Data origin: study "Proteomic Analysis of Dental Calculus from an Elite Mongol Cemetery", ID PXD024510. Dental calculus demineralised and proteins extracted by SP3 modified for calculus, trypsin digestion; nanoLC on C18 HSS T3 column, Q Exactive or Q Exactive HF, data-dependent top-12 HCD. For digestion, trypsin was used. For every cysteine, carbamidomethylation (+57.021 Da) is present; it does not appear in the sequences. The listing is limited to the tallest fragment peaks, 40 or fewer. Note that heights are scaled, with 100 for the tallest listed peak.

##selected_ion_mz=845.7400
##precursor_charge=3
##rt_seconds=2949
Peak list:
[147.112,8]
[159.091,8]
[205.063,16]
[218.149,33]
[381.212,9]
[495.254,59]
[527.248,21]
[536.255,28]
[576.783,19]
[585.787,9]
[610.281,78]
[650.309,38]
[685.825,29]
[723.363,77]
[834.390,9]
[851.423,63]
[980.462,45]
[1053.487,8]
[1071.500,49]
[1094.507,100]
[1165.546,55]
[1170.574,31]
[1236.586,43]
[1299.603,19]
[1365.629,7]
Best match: GM(ox)WGPRPTATVEAANEQLDNYAK (99%)
PTMs: oxidation on M2
Elemental formula: C109H167N31O37S
Calculated mass: 2534.1860 Da
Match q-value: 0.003
Neutral mass: 2534.198 Da
Residues whose order the peaks leave open: G1-M2, W3-T10
Fragment matches: y1 = 147.112; imm(W) = 159.091; b2 = 205.063; y2 = 218.149; y3 = 381.212; y4 = 495.254; b10-H2O²⁺ = 527.248; b10²⁺ = 536.255; b11-H2O²⁺ = 576.783; b11²⁺ = 585.787; y5 = 610.281; b12²⁺ = 650.309; b13²⁺ = 685.825; y6 = 723.363; y7-NH3 = 834.390; y7 = 851.423; y8 = 980.462; b10-H2O = 1053.487; b10 = 1071.500; y9 = 1094.507; y10 = 1165.546; b11 = 1170.574; y11 = 1236.586; b12 = 1299.603; y12 = 1365.629